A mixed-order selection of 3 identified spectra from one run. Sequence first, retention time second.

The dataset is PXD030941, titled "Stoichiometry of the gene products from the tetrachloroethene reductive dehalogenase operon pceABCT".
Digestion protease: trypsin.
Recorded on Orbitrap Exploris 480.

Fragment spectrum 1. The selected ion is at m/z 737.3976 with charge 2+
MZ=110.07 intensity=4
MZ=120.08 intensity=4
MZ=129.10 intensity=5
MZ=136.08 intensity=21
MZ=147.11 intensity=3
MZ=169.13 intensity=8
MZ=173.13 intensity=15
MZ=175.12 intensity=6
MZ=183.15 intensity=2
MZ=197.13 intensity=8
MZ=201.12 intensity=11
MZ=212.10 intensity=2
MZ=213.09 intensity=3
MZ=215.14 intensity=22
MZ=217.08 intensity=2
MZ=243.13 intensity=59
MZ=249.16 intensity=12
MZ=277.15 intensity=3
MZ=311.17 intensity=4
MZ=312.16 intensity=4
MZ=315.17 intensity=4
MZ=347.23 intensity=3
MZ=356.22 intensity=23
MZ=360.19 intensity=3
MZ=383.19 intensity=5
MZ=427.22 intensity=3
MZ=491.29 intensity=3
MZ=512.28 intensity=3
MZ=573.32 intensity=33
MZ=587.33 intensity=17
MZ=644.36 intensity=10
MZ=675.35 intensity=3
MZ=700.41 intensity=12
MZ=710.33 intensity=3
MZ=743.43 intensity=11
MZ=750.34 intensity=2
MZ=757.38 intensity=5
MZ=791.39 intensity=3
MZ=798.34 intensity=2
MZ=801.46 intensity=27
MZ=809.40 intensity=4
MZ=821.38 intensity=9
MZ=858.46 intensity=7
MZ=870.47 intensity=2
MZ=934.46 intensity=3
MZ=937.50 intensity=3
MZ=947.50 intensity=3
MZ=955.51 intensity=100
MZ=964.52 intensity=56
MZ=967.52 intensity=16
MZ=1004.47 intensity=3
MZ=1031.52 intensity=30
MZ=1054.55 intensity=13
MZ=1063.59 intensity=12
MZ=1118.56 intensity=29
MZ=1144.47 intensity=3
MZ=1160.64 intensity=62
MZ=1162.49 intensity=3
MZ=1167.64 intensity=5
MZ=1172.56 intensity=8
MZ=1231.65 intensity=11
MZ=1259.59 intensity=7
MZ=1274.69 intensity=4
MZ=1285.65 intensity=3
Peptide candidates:
- IELYPDVAPETVK - confident, 99%
Ion assignments:
MZ=110.07 intensity=4 annotation=?
MZ=120.08 intensity=4 annotation=?
MZ=129.10 intensity=5 annotation=y1-H2O+
MZ=136.08 intensity=21 annotation=immonium Y
MZ=147.11 intensity=3 annotation=y1+
MZ=169.13 intensity=8 annotation=?
MZ=173.13 intensity=15 annotation=internal TV-CO
MZ=175.12 intensity=6 annotation=?
MZ=183.15 intensity=2 annotation=?
MZ=197.13 intensity=8 annotation=?
MZ=201.12 intensity=11 annotation=internal TV
MZ=212.10 intensity=2 annotation=?
MZ=213.09 intensity=3 annotation=internal PD
MZ=215.14 intensity=22 annotation=a2+
MZ=217.08 intensity=2 annotation=?
MZ=243.13 intensity=59 annotation=b2+
MZ=249.16 intensity=12 annotation=internal LY-CO
MZ=277.15 intensity=3 annotation=internal LY
MZ=311.17 intensity=4 annotation=?
MZ=312.16 intensity=4 annotation=internal PDV
MZ=315.17 intensity=4 annotation=?
MZ=347.23 intensity=3 annotation=y3+
MZ=356.22 intensity=23 annotation=b3+
MZ=360.19 intensity=3 annotation=?
MZ=383.19 intensity=5 annotation=internal PDVA
MZ=427.22 intensity=3 annotation=internal PETV
MZ=491.29 intensity=3 annotation=?
MZ=512.28 intensity=3 annotation=?
MZ=573.32 intensity=33 annotation=y5+
MZ=587.33 intensity=17 annotation=?
MZ=644.36 intensity=10 annotation=y6+
MZ=675.35 intensity=3 annotation=?
MZ=700.41 intensity=12 annotation=?
MZ=710.33 intensity=3 annotation=?
MZ=743.43 intensity=11 annotation=y7+
MZ=750.34 intensity=2 annotation=?
MZ=757.38 intensity=5 annotation=?
MZ=791.39 intensity=3 annotation=?
MZ=798.34 intensity=2 annotation=?
MZ=801.46 intensity=27 annotation=?
MZ=809.40 intensity=4 annotation=?
MZ=821.38 intensity=9 annotation=?
MZ=858.46 intensity=7 annotation=y8+
MZ=870.47 intensity=2 annotation=?
MZ=934.46 intensity=3 annotation=?
MZ=937.50 intensity=3 annotation=y9-H2O+
MZ=947.50 intensity=3 annotation=?
MZ=955.51 intensity=100 annotation=y9+
MZ=964.52 intensity=56 annotation=?
MZ=967.52 intensity=16 annotation=?
MZ=1004.47 intensity=3 annotation=?
MZ=1031.52 intensity=30 annotation=?
MZ=1054.55 intensity=13 annotation=?
MZ=1063.59 intensity=12 annotation=?
MZ=1118.56 intensity=29 annotation=y10+
MZ=1144.47 intensity=3 annotation=?
MZ=1160.64 intensity=62 annotation=?
MZ=1162.49 intensity=3 annotation=?
MZ=1167.64 intensity=5 annotation=?
MZ=1172.56 intensity=8 annotation=?
MZ=1231.65 intensity=11 annotation=y11+
MZ=1259.59 intensity=7 annotation=?
MZ=1274.69 intensity=4 annotation=?
MZ=1285.65 intensity=3 annotation=?
Elution time: 60.6 minutes

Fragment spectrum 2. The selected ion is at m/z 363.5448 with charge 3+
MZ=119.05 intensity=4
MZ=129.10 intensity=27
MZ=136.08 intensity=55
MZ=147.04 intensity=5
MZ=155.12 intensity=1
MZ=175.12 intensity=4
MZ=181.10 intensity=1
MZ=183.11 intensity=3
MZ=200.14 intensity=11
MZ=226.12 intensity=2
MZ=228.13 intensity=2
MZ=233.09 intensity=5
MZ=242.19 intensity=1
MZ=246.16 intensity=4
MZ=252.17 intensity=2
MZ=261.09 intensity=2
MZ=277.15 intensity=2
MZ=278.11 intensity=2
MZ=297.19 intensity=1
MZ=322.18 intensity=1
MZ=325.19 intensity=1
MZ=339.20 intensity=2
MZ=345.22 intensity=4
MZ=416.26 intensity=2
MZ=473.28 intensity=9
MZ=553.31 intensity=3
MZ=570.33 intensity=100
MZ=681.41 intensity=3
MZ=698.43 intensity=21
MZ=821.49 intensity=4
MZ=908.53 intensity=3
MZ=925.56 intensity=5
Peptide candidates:
- YNIKPGAVAR - confident, 99%
Ion assignments:
MZ=119.05 intensity=4 annotation=?
MZ=129.10 intensity=27 annotation=?
MZ=136.08 intensity=55 annotation=immonium Y
MZ=147.04 intensity=5 annotation=?
MZ=155.12 intensity=1 annotation=?
MZ=175.12 intensity=4 annotation=y1+
MZ=181.10 intensity=1 annotation=?
MZ=183.11 intensity=3 annotation=?
MZ=200.14 intensity=11 annotation=internal NI-CO
MZ=226.12 intensity=2 annotation=internal PGA
MZ=228.13 intensity=2 annotation=internal NI
MZ=233.09 intensity=5 annotation=?
MZ=242.19 intensity=1 annotation=internal IK
MZ=246.16 intensity=4 annotation=y2+
MZ=252.17 intensity=2 annotation=?
MZ=261.09 intensity=2 annotation=b2-NH3+
MZ=277.15 intensity=2 annotation=y6-NH3++
MZ=278.11 intensity=2 annotation=b2+
MZ=297.19 intensity=1 annotation=?
MZ=322.18 intensity=1 annotation=?
MZ=325.19 intensity=1 annotation=internal PGAV
MZ=339.20 intensity=2 annotation=?
MZ=345.22 intensity=4 annotation=y3+
MZ=416.26 intensity=2 annotation=y4+
MZ=473.28 intensity=9 annotation=y5+
MZ=553.31 intensity=3 annotation=y6-NH3+
MZ=570.33 intensity=100 annotation=y6+
MZ=681.41 intensity=3 annotation=y7-NH3+
MZ=698.43 intensity=21 annotation=y7+
MZ=821.49 intensity=4 annotation=?
MZ=908.53 intensity=3 annotation=y9-NH3+
MZ=925.56 intensity=5 annotation=y9+
Elution time: 41.7 minutes

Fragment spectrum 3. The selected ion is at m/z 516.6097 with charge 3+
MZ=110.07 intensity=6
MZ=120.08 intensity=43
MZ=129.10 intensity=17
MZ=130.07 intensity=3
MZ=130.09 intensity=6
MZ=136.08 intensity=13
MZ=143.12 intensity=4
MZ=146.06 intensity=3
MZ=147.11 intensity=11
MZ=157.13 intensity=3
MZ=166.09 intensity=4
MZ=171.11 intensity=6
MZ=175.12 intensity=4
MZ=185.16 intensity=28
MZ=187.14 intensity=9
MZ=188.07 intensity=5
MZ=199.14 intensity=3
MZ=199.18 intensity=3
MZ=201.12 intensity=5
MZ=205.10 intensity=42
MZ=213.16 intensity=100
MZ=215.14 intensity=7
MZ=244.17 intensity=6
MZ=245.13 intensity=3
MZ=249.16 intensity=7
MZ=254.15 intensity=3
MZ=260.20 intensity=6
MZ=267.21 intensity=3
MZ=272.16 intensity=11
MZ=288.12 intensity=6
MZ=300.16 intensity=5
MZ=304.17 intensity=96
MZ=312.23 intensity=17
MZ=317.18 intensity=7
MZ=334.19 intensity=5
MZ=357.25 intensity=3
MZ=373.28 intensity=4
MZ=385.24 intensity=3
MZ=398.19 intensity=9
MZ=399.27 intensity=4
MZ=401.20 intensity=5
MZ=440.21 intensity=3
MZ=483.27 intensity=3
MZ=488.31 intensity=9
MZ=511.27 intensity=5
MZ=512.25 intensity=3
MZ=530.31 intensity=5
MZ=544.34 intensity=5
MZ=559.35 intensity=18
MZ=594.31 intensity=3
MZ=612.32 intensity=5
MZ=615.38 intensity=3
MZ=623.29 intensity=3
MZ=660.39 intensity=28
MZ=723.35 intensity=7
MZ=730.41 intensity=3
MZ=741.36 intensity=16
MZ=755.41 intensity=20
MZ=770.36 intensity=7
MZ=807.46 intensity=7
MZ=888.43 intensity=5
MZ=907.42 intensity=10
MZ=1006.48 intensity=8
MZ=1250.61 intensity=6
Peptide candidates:
- M[Oxidation]IHITEFTADLIK - confident, 98%
Ion assignments:
MZ=110.07 intensity=6 annotation=immonium H
MZ=120.08 intensity=43 annotation=immonium F
MZ=129.10 intensity=17 annotation=y1-H2O+
MZ=130.07 intensity=3 annotation=?
MZ=130.09 intensity=6 annotation=y1-NH3+
MZ=136.08 intensity=13 annotation=?
MZ=143.12 intensity=4 annotation=?
MZ=146.06 intensity=3 annotation=?
MZ=147.11 intensity=11 annotation=y1+
MZ=157.13 intensity=3 annotation=?
MZ=166.09 intensity=4 annotation=?
MZ=171.11 intensity=6 annotation=?
MZ=175.12 intensity=4 annotation=?
MZ=185.16 intensity=28 annotation=?
MZ=187.14 intensity=9 annotation=y3++
MZ=188.07 intensity=5 annotation=?
MZ=199.14 intensity=3 annotation=?
MZ=199.18 intensity=3 annotation=?
MZ=201.12 intensity=5 annotation=?
MZ=205.10 intensity=42 annotation=?
MZ=213.16 intensity=100 annotation=?
MZ=215.14 intensity=7 annotation=?
MZ=244.17 intensity=6 annotation=?
MZ=245.13 intensity=3 annotation=?
MZ=249.16 intensity=7 annotation=?
MZ=254.15 intensity=3 annotation=?
MZ=260.20 intensity=6 annotation=y2+
MZ=267.21 intensity=3 annotation=?
MZ=272.16 intensity=11 annotation=?
MZ=288.12 intensity=6 annotation=internal TAD
MZ=300.16 intensity=5 annotation=internal ADL
MZ=304.17 intensity=96 annotation=?
MZ=312.23 intensity=17 annotation=?
MZ=317.18 intensity=7 annotation=?
MZ=334.19 intensity=5 annotation=b3-CH4SO+
MZ=357.25 intensity=3 annotation=?
MZ=373.28 intensity=4 annotation=y3+
MZ=385.24 intensity=3 annotation=?
MZ=398.19 intensity=9 annotation=b3+
MZ=399.27 intensity=4 annotation=?
MZ=401.20 intensity=5 annotation=internal TADL
MZ=440.21 intensity=3 annotation=?
MZ=483.27 intensity=3 annotation=a4+
MZ=488.31 intensity=9 annotation=y4+
MZ=511.27 intensity=5 annotation=b4+
MZ=512.25 intensity=3 annotation=?
MZ=530.31 intensity=5 annotation=?
MZ=544.34 intensity=5 annotation=?
MZ=559.35 intensity=18 annotation=y5+
MZ=594.31 intensity=3 annotation=b5-H2O+
MZ=612.32 intensity=5 annotation=b5+
MZ=615.38 intensity=3 annotation=?
MZ=623.29 intensity=3 annotation=?
MZ=660.39 intensity=28 annotation=y6+
MZ=723.35 intensity=7 annotation=b6-H2O+
MZ=730.41 intensity=3 annotation=?
MZ=741.36 intensity=16 annotation=b6+
MZ=755.41 intensity=20 annotation=?
MZ=770.36 intensity=7 annotation=?
MZ=807.46 intensity=7 annotation=y7+
MZ=888.43 intensity=5 annotation=b7+
MZ=907.42 intensity=10 annotation=?
MZ=1006.48 intensity=8 annotation=?
MZ=1250.61 intensity=6 annotation=?
Elution time: 64.4 minutes